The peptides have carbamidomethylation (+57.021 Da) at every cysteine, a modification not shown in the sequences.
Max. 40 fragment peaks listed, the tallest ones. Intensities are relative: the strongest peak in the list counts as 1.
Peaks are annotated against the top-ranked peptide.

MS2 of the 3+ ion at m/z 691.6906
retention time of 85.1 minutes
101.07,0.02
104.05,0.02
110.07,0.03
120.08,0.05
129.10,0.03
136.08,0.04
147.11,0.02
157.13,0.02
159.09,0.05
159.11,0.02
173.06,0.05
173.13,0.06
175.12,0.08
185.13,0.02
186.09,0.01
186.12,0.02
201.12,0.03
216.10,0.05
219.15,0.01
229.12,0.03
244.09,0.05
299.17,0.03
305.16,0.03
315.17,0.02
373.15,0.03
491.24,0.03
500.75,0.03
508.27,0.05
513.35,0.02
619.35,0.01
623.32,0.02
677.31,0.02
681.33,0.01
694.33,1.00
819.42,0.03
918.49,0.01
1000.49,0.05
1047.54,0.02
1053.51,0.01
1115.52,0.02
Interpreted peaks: {"Imm-Q": 101.07, "Imm-F": 120.08, "a2": 157.13, "y1": 175.12, "b2": 185.13, "b3": 299.17, "y8^2": 500.75, "y4": 513.35, "y11^2": 681.33, "y8": 1000.49, "y9": 1115.52}
ID: IANVSQVFVDPDCDKPIR 90%
Modifications: only the fixed ones | Molecular formula: C90H145N25O29S | Calculated monoisotopic mass: 2072.0361 Da | Precursor error: +6.7 ppm | Bond coverage: 7 of 17 | Residues the ladder does not order: I1-A2, V4-V7, F8-V9, P11-D14, K15-I17

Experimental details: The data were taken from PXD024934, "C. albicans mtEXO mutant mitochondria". The biological material was derived from Candida albicans. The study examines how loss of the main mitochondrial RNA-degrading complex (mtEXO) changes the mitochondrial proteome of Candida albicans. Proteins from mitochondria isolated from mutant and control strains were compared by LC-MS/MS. Experimental condition: material: isolated mitochondria; extract: FASP trypsin digest. Cleavage enzyme: trypsin. Instrument: LTQ Orbitrap Elite (fragmentation by HCD).